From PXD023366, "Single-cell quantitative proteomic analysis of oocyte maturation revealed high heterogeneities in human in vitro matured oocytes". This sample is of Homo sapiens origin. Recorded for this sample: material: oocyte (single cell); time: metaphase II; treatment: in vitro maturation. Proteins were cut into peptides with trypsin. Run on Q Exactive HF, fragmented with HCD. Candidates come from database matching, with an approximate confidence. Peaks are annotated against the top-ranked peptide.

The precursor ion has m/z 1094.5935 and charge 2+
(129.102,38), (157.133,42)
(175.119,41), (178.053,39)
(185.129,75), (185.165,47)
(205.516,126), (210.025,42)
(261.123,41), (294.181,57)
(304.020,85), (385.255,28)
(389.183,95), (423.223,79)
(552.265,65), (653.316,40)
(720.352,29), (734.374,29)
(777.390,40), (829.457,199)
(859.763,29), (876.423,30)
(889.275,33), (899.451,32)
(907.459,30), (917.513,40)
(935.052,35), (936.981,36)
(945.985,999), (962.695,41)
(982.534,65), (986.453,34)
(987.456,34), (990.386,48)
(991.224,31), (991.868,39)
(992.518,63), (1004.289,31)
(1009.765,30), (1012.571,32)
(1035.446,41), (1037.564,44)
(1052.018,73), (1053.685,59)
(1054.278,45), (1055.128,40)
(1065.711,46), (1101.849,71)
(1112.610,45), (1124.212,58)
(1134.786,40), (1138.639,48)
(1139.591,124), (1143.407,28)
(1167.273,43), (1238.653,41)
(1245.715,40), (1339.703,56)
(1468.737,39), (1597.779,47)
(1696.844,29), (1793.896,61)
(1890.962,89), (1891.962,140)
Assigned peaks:
- y16^2+, 945.985
- y7, 829.457
- y16 iso1, 1891.962
- y9, 1139.591
- y16, 1890.962
- internal PPVE, 423.223
- b2, 185.129
- internal PPVEE, 552.265
- y8, 992.518
- y15, 1793.896
- internal PPV, 294.181
- y11, 1339.703
- y13, 1597.779
- a2, 157.133
- y1, 175.119
- y10, 1238.653
- internal YP, 261.123
- internal PPVEET, 653.316
- y12, 1468.737
- y16-18^2+, 936.981
- y14, 1696.844
- y3, 385.255
Assignment: ALIPPVEETVFYPSPYPIR, probability 0.99
Chemical formula: C106H158N22O28
Error: +5.0 ppm
Matched intensity: 56%
From protein: Presenilin-associated rhomboid-like protein, mitochondrial (PARL, Q9H300)
Residues: 78-96
Protein's organism: Homo sapiens
Measured neutral mass: 2187.172 Da
Peptide ends: one end was not made by the enzyme
Order not shown by the fragments: A1-L2, P13-Y16, P17-I18